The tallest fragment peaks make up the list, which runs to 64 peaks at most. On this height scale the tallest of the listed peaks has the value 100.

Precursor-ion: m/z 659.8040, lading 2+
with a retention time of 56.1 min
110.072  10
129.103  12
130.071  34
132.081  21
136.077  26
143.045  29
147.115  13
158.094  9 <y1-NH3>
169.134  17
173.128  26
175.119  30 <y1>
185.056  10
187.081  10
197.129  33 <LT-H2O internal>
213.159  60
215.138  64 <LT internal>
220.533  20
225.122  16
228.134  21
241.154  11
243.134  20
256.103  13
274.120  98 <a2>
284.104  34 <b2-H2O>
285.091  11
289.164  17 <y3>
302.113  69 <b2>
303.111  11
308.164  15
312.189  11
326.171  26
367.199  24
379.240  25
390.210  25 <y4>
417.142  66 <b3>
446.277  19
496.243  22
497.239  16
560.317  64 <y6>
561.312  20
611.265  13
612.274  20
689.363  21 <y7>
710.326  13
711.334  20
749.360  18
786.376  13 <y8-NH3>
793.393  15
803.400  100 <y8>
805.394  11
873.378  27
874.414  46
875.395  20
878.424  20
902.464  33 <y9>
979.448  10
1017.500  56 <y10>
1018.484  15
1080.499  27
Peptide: DWDVNEGLTGGR - near certain
PTMs: none
Calculated monoisotopic mass: 1317.5949 Da
Precursor mass error: -1.1 ppm
Bond coverage: 8 of 11
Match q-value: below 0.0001
Protein: Penicillin-binding protein 2x (pbpX, P14677)

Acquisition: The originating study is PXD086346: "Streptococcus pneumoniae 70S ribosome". The analysed material came from Streptococcus pneumoniae TIGR4. The sample: strain: TIGR4; material: purified 70S ribosome; extract: in-gel trypsin digest, three gel slices. Protease: trypsin. Source instrument: Q Exactive HF.